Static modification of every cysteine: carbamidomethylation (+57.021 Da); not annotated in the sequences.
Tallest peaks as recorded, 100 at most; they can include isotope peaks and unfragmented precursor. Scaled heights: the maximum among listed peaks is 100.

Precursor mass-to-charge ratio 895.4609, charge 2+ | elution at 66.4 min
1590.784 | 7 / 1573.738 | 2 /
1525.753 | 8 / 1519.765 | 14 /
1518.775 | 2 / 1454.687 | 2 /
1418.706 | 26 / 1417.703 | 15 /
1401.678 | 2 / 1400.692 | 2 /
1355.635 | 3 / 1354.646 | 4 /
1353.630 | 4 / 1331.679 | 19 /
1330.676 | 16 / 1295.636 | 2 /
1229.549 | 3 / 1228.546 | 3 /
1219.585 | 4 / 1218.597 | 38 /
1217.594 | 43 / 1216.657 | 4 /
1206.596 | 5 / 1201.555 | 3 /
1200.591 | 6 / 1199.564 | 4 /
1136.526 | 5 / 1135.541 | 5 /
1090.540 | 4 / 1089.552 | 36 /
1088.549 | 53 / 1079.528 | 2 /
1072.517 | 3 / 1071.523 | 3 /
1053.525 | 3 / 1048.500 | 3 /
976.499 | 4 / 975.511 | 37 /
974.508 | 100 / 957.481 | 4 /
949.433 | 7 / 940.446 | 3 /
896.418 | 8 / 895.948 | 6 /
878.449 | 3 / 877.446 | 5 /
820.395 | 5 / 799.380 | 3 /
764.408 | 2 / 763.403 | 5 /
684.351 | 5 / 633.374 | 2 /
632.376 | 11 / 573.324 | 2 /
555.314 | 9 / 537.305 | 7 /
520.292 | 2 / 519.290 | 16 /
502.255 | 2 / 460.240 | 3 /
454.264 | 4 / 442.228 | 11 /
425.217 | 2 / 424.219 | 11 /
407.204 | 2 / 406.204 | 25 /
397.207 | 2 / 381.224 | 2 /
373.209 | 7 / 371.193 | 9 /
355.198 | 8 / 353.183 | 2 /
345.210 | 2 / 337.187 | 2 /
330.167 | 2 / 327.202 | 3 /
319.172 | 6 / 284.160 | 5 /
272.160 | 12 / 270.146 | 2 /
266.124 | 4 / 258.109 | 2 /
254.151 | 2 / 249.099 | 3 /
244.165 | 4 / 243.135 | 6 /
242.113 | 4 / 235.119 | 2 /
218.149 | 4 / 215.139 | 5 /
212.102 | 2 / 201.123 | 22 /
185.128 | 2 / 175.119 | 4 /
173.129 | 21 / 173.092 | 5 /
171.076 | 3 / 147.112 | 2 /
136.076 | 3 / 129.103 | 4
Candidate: SLATSLENPNMLLSGSR (secure)
Modifications: none | Molecular formula: C74H128N22O27S | Calculated monoisotopic mass: 1788.9040 Da | Precursor mass error: +1.8 ppm | Backbone bonds with an ion: 12 of 16 | Source protein: Guanine nucleotide-binding protein subunit beta-like protein (SMACR_07639, A0A8S9A073) | Position in protein: 20-36 | Observed mass: 1788.907 Da | Cleavage: one end was not made by the enzyme | Order taken from the database: S1-L2, P9-M11, G15-S16
Peak assignments:
173.092 → internal AT
173.129 → a2
175.119 → y1
185.128 → internal LA
201.123 → b2
212.102 → internal NP
215.139 → internal LE-CO
243.135 → internal LE
244.165 → a3
254.151 → b3-H2O
272.160 → b3
319.172 → y3
330.167 → internal SLE
345.210 → a4
355.198 → b4-H2O
373.209 → b4
406.204 → y4
407.204 → y4 isotope
442.228 → b5-H2O
460.240 → b5
519.290 → y5
520.292 → y5 isotope
555.314 → b6-H2O
573.324 → b6
632.376 → y6
633.374 → y6 isotope
684.351 → b7-H2O
799.380 → b8-NH3
957.481 → y9-NH3
974.508 → y9
975.511 → y9 isotope
1071.523 → y10-NH3
1088.549 → y10
1089.552 → y10 isotope
1217.594 → y11
1218.597 → y11 isotope
1330.676 → y12
1331.679 → y12 isotope
1400.692 → y13-NH3
1417.703 → y13

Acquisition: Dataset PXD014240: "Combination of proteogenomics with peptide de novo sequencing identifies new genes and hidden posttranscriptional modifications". Material from Sordaria macrospora was analysed. Recorded for this sample: strain: R19027 (wild type); genotype: wild type; genome: PRJNA391581; material: mycelium; time: 7 days; medium: BMM liquid medium; method: trypsin digestion, pH 8. The digestion used trypsin.